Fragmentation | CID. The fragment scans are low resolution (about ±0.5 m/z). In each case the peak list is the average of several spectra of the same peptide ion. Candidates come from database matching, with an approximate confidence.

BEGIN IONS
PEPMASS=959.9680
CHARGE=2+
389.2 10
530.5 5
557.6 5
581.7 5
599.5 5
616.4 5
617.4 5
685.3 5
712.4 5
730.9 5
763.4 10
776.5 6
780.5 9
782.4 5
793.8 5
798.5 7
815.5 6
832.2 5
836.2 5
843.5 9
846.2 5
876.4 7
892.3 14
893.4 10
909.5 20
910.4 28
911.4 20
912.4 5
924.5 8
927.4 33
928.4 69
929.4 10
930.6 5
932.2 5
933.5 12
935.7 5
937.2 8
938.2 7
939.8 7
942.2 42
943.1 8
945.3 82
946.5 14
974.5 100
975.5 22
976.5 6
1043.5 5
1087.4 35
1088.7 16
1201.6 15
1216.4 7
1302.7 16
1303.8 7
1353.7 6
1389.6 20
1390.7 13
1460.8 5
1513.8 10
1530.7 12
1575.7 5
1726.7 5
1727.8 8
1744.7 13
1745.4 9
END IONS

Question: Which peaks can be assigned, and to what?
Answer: 389.2 is y(3) | 616.4 is y(5) | 776.5 is y(6) | 974.5 is y(8) | 1087.4 is y(9) | 1201.6 is y(10) | 1302.7 is y(11) | 1389.6 is y(12) | 1460.8 is y(13) | 730.9 is y(13)++ | 617.4 is b(6) | 832.2 is b(8) | 945.3 is b(9) | 1530.7 is b(14) | 1744.7 is b(16) | 843.5 is y(15)-H2O++ | 927.4 is b(9)-H2O | 928.4 is b(9)-NH3 | 1513.8 is b(14)-NH3 | 1726.7 is b(16)-H2O | 1727.8 is b(16)-NH3 | 929.4 is b(9)-NH3 M+1 | 975.5 is y(8) M+1 | 1303.8 is y(11) M+1 | 1390.7 is y(12) M+1

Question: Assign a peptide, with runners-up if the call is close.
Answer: SQENASTNIPTC(cam)QVTLR (very strong)

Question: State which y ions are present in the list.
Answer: y3, y5, y6, y8, y9, y10, y11, y12 and y13.